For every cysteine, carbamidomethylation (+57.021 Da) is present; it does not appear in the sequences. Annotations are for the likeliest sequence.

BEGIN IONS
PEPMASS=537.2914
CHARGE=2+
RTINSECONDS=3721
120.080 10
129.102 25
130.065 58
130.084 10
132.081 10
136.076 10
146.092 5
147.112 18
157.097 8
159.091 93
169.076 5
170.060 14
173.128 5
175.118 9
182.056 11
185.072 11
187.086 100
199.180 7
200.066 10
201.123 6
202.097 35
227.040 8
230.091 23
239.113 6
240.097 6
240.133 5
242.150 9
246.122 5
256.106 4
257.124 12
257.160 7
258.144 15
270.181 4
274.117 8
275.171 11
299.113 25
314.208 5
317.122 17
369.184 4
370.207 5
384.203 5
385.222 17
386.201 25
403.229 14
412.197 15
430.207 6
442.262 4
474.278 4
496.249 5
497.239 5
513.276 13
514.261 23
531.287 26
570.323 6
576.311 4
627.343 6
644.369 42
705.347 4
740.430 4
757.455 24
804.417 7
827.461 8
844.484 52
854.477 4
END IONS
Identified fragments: y1 at 147.112, y2 at 275.171, y3 at 403.229, y4 at 531.287, y5 at 644.369, y6 at 757.455, y7 at 844.484, b1 at 230.091, b2 at 317.122, b3 at 430.207, y1-H2O at 129.102, y1-NH3 at 130.084, y2-H2O at 257.160, y2-NH3 at 258.144, y3-NH3 at 386.201, y4-H2O at 513.276, y4-NH3 at 514.261, y5-NH3 at 627.343, y6-NH3 at 740.430, y7-NH3 at 827.461, b2-H2O at 299.113, b3-H2O at 412.197, a1 at 202.097, internal SL-CO at 173.128, internal SL at 201.123, internal LQ at 242.150, internal QQ at 257.124, internal SLL at 314.208, internal LQQ at 370.207, internal SLLQ at 442.262, immonium W at 159.091
Top candidate: (carb)-WSLLQQQK
P(correct): 0.90
Formula: C48H76N14O14; Precursor error: +1.6 ppm; Explained intensity: 61%; Cleavages seen: 7 of 7; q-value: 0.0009; Protein: Keratin, type II cytoskeletal 8 (KRT8, P05787); Observed mass: 1072.568 Da; Order not shown by the fragments: none

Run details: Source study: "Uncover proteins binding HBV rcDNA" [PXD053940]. The specimen is from Homo sapiens. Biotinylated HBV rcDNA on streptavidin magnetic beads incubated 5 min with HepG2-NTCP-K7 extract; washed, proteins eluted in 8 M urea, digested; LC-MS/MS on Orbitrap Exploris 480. Recorded for this sample: strain: HepG2-NTCP-K7; material: cell extract; time: 5 min; extract: streptavidin bead pull-down, urea elution. Protein digestion was performed with trypsin. Run on Orbitrap Exploris 480, fragmented with HCD.